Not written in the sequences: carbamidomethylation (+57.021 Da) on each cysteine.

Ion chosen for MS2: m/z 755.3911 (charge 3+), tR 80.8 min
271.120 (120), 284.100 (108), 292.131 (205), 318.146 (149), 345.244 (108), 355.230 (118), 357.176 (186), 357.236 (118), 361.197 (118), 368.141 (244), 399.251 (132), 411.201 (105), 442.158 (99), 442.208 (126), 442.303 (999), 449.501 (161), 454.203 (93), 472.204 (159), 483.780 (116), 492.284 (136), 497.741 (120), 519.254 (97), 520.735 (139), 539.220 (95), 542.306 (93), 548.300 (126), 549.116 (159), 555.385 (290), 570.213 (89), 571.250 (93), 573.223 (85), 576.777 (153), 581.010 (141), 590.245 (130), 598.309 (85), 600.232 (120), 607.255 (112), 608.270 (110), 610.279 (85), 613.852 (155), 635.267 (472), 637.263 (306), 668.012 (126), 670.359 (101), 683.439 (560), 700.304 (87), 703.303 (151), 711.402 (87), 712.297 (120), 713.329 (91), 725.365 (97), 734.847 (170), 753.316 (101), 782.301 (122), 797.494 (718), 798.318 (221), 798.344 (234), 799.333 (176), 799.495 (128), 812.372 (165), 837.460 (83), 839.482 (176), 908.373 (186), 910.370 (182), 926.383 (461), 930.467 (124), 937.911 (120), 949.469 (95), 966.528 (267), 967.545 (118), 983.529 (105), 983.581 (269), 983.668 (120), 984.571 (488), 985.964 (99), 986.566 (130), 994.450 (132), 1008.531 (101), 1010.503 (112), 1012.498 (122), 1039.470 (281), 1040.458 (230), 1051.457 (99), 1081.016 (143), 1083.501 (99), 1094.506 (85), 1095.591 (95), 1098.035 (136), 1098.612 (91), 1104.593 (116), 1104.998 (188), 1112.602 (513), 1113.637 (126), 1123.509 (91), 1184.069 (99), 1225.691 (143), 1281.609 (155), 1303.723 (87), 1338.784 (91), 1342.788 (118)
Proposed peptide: NLEDYYQILEWNQLPVVK, probability 0.99
PTMs: none
Molecular formula: C106H158N24O31
Monoisotopic mass: 2263.1525 Da
Bond coverage: 13 of 17
Protein: Coproporphyrinogen-III oxidase (SAMN05444388_105287, A0A1M5PB90)
Location: 343-360
Measured neutral mass: 2263.151 Da
Order not shown by the fragments: N1-E3, V16-K18
Peak assignments: 292.13 -> int(YQ), 345.24 -> y3, 355.23 -> int(QIL), 357.18 -> b3, 399.25 -> y7²⁺, 442.16 -> int(DYY), 442.30 -> y4, 472.20 -> b4, 483.78 -> y8-NH3²⁺, 492.28 -> y8²⁺, 548.30 -> y9-NH3²⁺, 555.39 -> y5, 635.27 -> b5, 683.44 -> y6, 797.49 -> y7, 798.32 -> b6, 908.37 -> b7-H2O, 926.38 -> b7, 966.53 -> y8-NH3, 983.58 -> y8, 1010.50 -> y16-NH3²⁺, 1039.47 -> b8, 1095.59 -> y9-NH3, 1112.60 -> y9, 1225.69 -> y10, 1281.61 -> b10, 1338.78 -> y11

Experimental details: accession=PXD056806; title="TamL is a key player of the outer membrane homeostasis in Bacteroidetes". Species: Flavobacterium johnsoniae. Conditions of this sample: medium: CYE medium. Protease: trypsin. MS instrument: timsTOF Pro.